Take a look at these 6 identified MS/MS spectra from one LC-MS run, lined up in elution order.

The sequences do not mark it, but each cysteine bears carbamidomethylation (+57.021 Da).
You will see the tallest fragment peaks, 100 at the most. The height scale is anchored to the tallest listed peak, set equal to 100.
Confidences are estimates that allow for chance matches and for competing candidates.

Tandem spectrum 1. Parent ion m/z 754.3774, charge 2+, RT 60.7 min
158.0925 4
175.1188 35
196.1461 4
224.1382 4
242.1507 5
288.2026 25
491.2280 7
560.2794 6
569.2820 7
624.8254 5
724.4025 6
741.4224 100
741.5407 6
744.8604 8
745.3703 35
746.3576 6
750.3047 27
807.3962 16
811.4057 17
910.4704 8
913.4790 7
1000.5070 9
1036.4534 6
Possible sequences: {"QLEHSGDPGGIEIR": "secure, 99%"}
Modified residues: none; Precursor error: -1.6 ppm; Species: Ruegeria pomeroyi; Residues whose order the peaks leave open: Q1-L2, G6-D7, P8-E12
Fragment ions:
* 741.4224 = y7
* 745.3703 = precursor-18(2+)
* 175.1188 = y1
* 750.3047 = b7-17
* 288.2026 = y2
* 1000.5070 = y10
* 491.2280 = b4-17
* 913.4790 = y9
* 569.2820 = y11(2+)
* 724.4025 = y7-17
* 560.2794 = y11-18(2+)
* 242.1507 = b2
* 224.1382 = b2-18
* 158.0925 = y1-17

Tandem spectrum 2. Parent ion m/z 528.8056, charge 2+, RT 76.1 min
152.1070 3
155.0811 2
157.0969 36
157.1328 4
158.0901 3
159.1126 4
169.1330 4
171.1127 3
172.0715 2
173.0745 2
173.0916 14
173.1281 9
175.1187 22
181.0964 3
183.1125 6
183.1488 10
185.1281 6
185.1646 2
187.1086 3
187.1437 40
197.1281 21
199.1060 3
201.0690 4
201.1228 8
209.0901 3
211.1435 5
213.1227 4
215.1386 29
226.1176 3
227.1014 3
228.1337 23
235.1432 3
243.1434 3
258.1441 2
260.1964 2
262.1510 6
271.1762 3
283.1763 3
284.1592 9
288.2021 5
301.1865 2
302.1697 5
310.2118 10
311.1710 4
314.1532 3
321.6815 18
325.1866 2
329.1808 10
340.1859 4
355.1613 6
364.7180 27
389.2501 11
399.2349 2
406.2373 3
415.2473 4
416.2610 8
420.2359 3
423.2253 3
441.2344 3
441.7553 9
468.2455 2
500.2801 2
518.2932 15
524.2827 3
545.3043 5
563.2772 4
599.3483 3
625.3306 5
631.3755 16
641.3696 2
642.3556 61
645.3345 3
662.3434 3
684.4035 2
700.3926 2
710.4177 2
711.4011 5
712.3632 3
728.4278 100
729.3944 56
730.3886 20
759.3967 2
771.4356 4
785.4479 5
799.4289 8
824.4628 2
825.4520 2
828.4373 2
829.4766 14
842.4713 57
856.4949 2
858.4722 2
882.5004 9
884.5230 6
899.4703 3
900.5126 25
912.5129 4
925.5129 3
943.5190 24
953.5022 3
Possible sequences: {"GVATPLETIR": "secure, 99%"}
Modified residues: none; Precursor error: -0.8 ppm; Species: Ruegeria pomeroyi; Residues whose order the peaks leave open: G1-V2
Fragment ions:
* 728.4278 = y6
* 157.0969 = b2
* 364.7180 = y6(2+)
* 900.5126 = y8
* 228.1337 = b3
* 175.1187 = y1
* 631.3755 = y5
* 518.2932 = y4
* 829.4766 = y7
* 389.2501 = y3
* 329.1808 = b4
* 441.7553 = y8-18(2+)
* 711.4011 = y6-17
* 288.2021 = y2
* 340.1859 = int(PLE)
* 311.1710 = b4-18
* 441.2344 = int(TPLE)
* 158.0901 = y1-17
* 271.1762 = y2-17
* 406.2373 = y7-18(2+)
* 710.4177 = y6-18
* 500.2801 = y4-18
* 301.1865 = a4
Probable second peptide in the scan: ITLSPEQLR/2 at m/z 528.81, with b2 215.1386, y3 416.2610, y4 545.3043, y5 642.3556, y7 842.4713, y8 943.5190

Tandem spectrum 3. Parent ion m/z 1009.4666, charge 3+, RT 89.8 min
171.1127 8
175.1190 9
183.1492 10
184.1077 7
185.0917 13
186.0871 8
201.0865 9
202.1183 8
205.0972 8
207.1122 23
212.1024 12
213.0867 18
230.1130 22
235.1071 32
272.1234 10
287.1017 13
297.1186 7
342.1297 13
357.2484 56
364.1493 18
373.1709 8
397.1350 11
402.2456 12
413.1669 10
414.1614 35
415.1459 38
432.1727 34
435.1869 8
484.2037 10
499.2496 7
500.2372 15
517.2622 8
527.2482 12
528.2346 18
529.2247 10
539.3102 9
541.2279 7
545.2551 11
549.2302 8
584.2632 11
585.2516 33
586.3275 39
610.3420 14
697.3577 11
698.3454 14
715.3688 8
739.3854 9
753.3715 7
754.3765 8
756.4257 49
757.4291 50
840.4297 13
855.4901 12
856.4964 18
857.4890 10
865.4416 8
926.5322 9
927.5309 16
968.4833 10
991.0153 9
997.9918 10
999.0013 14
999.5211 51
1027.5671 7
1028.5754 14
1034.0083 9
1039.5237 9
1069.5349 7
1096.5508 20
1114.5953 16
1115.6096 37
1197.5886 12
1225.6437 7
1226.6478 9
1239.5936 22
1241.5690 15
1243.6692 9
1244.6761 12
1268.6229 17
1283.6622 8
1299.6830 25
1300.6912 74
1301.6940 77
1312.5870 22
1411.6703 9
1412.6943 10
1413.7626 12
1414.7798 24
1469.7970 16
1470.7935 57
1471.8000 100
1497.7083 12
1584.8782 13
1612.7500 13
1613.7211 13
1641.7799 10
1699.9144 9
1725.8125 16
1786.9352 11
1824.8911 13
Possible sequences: {"YAEANPDEAAGIVLDNDATGAQTEAHQVR": "probable, 90%"}
Modified residues: none; Precursor error: -7.7 ppm; Species: Ruegeria pomeroyi; Residues whose order the peaks leave open: Y1-A2, P6-A10, G11-I12, N16-D17, Q27-V28
Fragment ions:
* 235.1071 = b2
* 207.1122 = a2
* 1239.5936 = y24(2+)
* 1096.5508 = y10
* 364.1493 = b3
* 1268.6229 = y12
* 1725.8125 = y16
* 610.3420 = y5
* 1612.7500 = y15
* 1824.8911 = y17
* 840.4297 = y7
* 1197.5886 = y11
* 1497.7083 = y14
* 402.2456 = y3
* 968.4833 = y8
* 997.9918 = y19(2+)
* 539.3102 = y4
* 175.1190 = y1
* 1039.5237 = y9
* 739.3854 = y6
* 549.2302 = b5
* 435.1869 = b4

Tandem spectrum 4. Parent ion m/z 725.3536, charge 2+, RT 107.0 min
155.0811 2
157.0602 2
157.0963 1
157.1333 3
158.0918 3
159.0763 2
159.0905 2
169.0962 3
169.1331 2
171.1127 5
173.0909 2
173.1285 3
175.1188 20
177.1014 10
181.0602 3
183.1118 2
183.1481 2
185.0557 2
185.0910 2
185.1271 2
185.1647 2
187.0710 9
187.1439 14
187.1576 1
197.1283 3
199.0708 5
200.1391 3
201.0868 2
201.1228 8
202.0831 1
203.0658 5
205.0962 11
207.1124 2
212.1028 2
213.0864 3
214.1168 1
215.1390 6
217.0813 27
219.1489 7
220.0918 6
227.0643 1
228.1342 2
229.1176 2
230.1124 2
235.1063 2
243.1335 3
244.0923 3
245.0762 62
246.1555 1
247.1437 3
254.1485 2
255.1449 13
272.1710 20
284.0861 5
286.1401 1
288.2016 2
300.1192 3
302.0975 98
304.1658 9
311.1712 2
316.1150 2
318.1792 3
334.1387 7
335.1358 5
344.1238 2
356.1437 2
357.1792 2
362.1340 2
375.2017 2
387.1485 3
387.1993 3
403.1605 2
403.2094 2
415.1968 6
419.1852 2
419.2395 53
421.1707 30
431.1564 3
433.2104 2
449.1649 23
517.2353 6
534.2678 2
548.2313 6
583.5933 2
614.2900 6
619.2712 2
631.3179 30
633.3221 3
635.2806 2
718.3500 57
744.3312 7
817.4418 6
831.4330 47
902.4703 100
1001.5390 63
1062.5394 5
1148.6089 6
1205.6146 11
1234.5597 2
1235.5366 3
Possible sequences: {"DEGFVALSPDFPR": "secure, 99%"}
Modified residues: none; Precursor error: -0.7 ppm; Species: Ruegeria pomeroyi; Residues whose order the peaks leave open: D1-E2
Fragment ions:
* 902.4703 = y8
* 302.0975 = b3
* 1001.5390 = y9
* 245.0762 = b2
* 718.3500 = y6
* 419.2395 = y3
* 831.4330 = y7
* 421.1707 = a4
* 631.3179 = y5
* 217.0813 = a2
* 449.1649 = b4
* 272.1710 = y2
* 175.1188 = y1
* 255.1449 = y2-17
* 205.0962 = int(GF)
* 177.1014 = int(GF-28)
* 304.1658 = int(GFV)
* 187.0710 = int(EG)
* 201.1228 = int(LS)
* 334.1387 = int(EGF)
* 219.1489 = int(FV-28)
* 1148.6089 = y10
* 548.2313 = b5
* 614.2900 = y5-17
* 517.2353 = y4-17
* 171.1127 = int(VA)
* 284.0861 = b3-18
* 213.0864 = int(PD)
* 318.1792 = int(FVA)
* 173.1285 = int(LS-28)
* 157.1333 = int(AL-28)
* 247.1437 = int(FV)
* 431.1564 = b4-18
* 300.1192 = int(SPD)
* 158.0918 = y1-17
* 619.2712 = b6
* 375.2017 = int(GFVA)
* 185.1271 = int(AL)
* 185.0910 = int(SP)
* 534.2678 = y4
* 433.2104 = int(EGFV)
* 159.0763 = int(EG-28)
* 183.1118 = int(LS-18)
* 227.0643 = b2-18
* 157.0963 = int(SP-28)

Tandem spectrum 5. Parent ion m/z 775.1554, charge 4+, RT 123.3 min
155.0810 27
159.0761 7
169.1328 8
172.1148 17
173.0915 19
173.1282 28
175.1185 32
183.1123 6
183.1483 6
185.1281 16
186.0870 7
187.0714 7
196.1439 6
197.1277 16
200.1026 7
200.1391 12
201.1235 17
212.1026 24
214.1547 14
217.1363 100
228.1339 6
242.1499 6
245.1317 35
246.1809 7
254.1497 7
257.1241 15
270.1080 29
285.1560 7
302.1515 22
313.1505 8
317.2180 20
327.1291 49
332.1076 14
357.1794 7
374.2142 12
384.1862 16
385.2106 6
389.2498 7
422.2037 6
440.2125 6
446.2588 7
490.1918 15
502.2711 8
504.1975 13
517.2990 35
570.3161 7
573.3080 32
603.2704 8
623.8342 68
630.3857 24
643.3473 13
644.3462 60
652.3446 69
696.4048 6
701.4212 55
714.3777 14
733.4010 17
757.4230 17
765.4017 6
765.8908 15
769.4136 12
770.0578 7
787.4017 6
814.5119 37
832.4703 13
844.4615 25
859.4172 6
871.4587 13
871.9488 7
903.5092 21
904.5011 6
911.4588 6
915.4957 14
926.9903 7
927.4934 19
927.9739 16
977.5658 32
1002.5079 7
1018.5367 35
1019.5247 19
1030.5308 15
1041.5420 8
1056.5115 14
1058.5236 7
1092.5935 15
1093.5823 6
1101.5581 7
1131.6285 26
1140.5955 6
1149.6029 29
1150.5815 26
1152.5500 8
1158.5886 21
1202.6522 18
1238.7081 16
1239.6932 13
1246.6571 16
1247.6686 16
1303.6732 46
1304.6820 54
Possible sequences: {"AGGALGLRPQAFVTASEDVVGADASIAAQAQR": "secure, 99%"}
Modified residues: none; Precursor error: -0.9 ppm; Species: Ruegeria pomeroyi; Residues whose order the peaks leave open: A1-G3, L5-R8, P9-F12, T14-D18, A30-Q31
Fragment ions:
* 644.3462 = y6
* 573.3080 = y5
* 175.1185 = y1
* 844.4615 = y8
* 903.5092 = b10-18
* 1158.5886 = y12
* 757.4230 = y7
* 1238.7081 = b13
* 257.1241 = b4
* 1030.5308 = y10
* 915.4957 = y9
* 871.4587 = b18(2+)
* 374.2142 = y3
* 502.2711 = y4
* 186.0870 = b3
* 1101.5581 = y11
* 570.3161 = b12(2+)
* 1140.5955 = y12-18
* 696.4048 = b8
* 904.5011 = b10-17

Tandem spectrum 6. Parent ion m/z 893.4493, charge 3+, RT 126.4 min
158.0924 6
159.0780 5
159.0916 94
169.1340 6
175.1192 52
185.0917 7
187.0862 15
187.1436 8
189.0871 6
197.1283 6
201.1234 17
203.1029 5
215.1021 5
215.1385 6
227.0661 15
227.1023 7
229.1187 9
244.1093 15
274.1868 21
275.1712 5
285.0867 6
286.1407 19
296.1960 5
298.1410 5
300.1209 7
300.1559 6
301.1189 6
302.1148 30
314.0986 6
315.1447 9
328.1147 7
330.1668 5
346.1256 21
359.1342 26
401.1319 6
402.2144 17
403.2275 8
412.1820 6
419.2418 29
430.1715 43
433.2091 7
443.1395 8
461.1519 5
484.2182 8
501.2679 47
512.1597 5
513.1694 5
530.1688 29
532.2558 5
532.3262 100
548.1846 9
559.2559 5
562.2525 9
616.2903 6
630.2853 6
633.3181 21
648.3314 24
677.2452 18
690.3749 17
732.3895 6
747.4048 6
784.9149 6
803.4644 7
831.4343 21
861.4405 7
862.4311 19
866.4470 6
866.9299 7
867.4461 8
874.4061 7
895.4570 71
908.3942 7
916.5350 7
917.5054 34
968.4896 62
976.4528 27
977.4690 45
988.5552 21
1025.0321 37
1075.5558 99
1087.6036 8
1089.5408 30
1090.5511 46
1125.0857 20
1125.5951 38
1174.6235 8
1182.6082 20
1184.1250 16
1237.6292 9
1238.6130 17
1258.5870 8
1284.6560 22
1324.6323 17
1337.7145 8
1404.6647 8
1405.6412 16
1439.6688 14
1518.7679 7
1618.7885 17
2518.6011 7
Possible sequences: {"AGWDVTLFGYQRPENLPSDIPFR": "secure, 99%"}
Modified residues: none; Precursor error: -1.1 ppm; Species: Ruegeria pomeroyi; Residues whose order the peaks leave open: A1-W3, F8-G9, Q11-R12, P13-L16, P17-D19, P21-F22
Fragment ions:
* 532.3262 = y4
* 1075.5558 = y18(2+)
* 159.0916 = W immonium
* 968.4896 = y16(2+)
* 175.1192 = y1
* 430.1715 = b4
* 1125.5951 = y19(2+) 13C
* 1025.0321 = y17(2+)
* 419.2418 = y3
* 359.1342 = int(GWD)
* 1284.6560 = y11
* 831.4343 = y7
* 1125.0857 = y19(2+)
* 1182.6082 = y20(2+)
* 402.2144 = y3-17
* 315.1447 = b3
* 300.1209 = int(PSD)
* 866.4470 = y14(2+)
* 630.2853 = b6
* 158.0924 = y1-17
* 784.9149 = y13(2+)

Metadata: Species in the dataset: Alteromonas macleodii and Ruegeria pomeroyi DSS-3. Experimental condition: strain: DSS-3; material: cells; medium: acetate. Proteolysis: trypsin. These spectra were measured on Orbitrap Fusion.